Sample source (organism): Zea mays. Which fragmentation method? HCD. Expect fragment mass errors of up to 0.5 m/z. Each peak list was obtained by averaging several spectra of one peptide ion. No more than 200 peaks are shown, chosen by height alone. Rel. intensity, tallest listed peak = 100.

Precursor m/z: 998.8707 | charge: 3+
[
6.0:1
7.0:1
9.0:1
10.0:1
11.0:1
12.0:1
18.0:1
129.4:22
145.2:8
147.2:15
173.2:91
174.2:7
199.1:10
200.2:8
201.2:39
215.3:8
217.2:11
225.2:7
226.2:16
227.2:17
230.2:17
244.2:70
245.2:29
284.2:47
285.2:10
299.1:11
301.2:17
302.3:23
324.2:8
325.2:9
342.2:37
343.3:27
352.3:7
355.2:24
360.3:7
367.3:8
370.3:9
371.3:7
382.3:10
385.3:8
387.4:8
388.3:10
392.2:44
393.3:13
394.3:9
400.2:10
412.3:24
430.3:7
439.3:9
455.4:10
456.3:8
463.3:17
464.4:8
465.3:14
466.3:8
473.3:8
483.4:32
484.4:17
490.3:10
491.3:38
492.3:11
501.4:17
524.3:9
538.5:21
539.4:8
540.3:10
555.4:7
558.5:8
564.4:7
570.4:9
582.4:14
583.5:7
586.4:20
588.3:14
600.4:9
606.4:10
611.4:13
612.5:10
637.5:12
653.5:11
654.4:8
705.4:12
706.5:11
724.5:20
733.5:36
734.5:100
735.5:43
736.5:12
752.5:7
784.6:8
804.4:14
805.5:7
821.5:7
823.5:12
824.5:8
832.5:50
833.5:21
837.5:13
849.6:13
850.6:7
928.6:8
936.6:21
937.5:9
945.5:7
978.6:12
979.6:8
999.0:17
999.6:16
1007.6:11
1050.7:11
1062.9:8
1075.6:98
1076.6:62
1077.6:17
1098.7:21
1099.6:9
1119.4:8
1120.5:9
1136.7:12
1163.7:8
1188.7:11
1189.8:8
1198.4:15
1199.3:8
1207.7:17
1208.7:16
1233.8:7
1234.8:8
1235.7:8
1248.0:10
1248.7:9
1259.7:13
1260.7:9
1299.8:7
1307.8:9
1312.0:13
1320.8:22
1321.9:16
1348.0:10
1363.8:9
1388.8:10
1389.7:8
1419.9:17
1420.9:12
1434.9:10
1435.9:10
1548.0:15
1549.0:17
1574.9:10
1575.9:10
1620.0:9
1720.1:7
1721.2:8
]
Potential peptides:
  SLTAGAVSALLVLSHWEAIPEDPFFVPK (prob. 0.99)
Formula: C142H216N32O39
Cleavages seen: 21 of 27
Stretches of unproven order: S1-L2, S8-A9, L11-H15
Assigned peaks: 147.2 [y1] | 173.2 [a2] | 201.2 [b2] | 226.2 [y2-H2O] | 227.2 [y2-NH3] | 244.2 [y2] | 284.2 [b3-H2O] | 302.3 [b3] | 343.3 [y3] | 412.3 [b5-H2O] | 430.3 [b5] | 473.3 [y4-NH3 or a6] | 483.4 [b6-H2O] | 490.3 [y4] | 501.4 [b6] | 538.5 [y9++] | 600.4 [b7] | 637.5 [y5] | 734.5 [y6] | 735.5 [y6 13C] | 832.5 [y22+++ or y7-NH3] | 849.6 [y7] | 850.6 [y7 13C] | 978.6 [y8] | 979.6 [y8 13C] | 1062.9 [y18++] | 1075.6 [y9] | 1076.6 [y9 13C] | 1119.4 [y19++] | 1188.7 [y10] | 1189.8 [y10 13C] | 1198.4 [y21++] | 1248.0 [y22++] | 1259.7 [y11] | 1260.7 [y11 13C] | 1312.0 [y24++] | 1388.8 [y12] | 1389.7 [y12 13C] | 1574.9 [y13] | 1575.9 [y13 13C]